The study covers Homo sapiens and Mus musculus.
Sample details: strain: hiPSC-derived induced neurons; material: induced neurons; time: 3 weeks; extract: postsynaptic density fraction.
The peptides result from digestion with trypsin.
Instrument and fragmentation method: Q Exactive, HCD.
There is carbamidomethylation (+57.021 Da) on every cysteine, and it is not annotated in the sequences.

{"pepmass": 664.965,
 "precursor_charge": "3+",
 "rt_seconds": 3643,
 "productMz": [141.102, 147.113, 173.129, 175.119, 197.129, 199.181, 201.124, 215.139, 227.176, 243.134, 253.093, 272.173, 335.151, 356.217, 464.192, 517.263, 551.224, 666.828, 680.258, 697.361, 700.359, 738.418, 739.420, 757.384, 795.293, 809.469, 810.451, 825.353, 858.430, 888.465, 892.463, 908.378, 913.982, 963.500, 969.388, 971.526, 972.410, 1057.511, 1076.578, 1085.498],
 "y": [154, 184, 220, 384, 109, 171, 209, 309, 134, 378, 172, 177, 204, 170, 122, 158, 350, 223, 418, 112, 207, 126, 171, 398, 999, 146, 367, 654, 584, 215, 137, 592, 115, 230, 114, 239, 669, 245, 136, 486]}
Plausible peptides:
#1 FRYQDDFLLDESECR, 0.99
Mods: only the fixed ones | Calculated monoisotopic mass: 1991.8683 Da | Order not shown by the fragments: F1-D6, F7-L8, D10-E11
What each peak is: y6 = 795.293; b6 = 825.353; y7 = 908.378; b8 = 1085.498; y1 = 175.119; y4 = 551.224; a8 = 1057.511; y2 = 335.151; internal-LL-CO = 199.181; internal-LL = 227.176; y3 = 464.192